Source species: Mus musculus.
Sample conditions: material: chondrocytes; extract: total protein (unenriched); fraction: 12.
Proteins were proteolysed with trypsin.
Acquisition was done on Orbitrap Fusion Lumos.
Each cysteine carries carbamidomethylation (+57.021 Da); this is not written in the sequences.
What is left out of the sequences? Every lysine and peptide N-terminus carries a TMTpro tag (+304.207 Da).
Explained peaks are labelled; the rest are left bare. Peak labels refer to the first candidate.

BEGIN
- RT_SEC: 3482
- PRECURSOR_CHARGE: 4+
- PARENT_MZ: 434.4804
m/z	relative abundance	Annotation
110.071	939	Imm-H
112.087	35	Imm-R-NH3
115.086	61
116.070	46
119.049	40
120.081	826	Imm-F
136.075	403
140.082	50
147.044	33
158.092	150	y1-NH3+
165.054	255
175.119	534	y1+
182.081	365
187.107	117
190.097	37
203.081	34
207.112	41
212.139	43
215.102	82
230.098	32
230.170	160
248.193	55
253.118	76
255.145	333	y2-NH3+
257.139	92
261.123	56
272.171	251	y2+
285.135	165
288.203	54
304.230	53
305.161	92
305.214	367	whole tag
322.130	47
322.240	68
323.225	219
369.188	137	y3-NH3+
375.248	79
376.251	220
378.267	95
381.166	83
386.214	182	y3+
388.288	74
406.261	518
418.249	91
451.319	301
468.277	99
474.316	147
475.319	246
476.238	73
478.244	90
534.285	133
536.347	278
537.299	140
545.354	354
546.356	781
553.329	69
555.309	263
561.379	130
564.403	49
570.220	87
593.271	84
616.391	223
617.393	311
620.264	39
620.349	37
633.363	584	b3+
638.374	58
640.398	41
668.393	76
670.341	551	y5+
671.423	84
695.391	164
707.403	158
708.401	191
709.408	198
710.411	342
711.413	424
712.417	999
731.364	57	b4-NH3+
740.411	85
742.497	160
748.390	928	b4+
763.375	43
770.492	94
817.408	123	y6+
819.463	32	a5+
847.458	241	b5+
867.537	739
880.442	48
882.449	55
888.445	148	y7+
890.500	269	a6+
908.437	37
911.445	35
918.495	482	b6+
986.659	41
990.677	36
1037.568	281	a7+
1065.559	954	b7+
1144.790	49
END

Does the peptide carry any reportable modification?
Yes. Present: deamidation on N3.

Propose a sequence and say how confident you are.
RGN(+0.98)DVAFHFNPR
Chance of being right: 0.98

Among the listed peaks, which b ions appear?
b3, b4, b5, b6 and b7.